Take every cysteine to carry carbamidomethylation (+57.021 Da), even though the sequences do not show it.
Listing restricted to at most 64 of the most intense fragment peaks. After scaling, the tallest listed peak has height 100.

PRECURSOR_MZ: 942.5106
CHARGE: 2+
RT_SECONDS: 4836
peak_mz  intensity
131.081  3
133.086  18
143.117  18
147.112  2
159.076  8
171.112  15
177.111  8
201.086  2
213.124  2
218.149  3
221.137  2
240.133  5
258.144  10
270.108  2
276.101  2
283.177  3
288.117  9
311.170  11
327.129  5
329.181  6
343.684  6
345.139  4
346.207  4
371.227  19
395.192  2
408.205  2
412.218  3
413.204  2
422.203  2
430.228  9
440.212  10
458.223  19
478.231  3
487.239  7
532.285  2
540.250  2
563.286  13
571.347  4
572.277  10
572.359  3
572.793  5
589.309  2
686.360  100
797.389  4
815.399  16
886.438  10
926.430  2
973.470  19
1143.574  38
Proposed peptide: LVDREKGLSAEPGWQAK
Probability correct: 0.90
Chemical formula: C83H134N24O26
Error: +8.8 ppm
Explained intensity: 69%
Bond coverage: 10 of 16
Taxon: Homo sapiens
Neutral mass: 1883.007 Da
Order taken from the database: L1-K6, G7-L8
Peak labels: 147.112 = y1+, 218.149 = y2+, 346.207 = y3+, 532.285 = y4+, 589.309 = y5+, 686.360 = y6+, 815.399 = y7+, 886.438 = y8+, 973.470 = y9+, 487.239 = y9++, 1143.574 = y11+, 329.181 = y3-NH3+, 572.277 = y5-NH3+, 797.389 = y7-H2O+, 478.231 = y9-H2O++, 563.286 = y11-H2O++, 131.081 = internal SA-CO, 143.117 = internal GL-CO, 159.076 = internal SA, 171.112 = internal GL, 201.086 = internal AE, 240.133 = internal EK-H2O, 258.144 = internal EK, 270.108 = internal SAE-H2O, 288.117 = internal SAE, 540.250 = internal PGWQA

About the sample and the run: The sample under study is from Homo sapiens. Sample conditions: material: colorectal tissue, microdissected cells (FFPE); clinical group: normal mucosa. Fragmentation technique: HCD.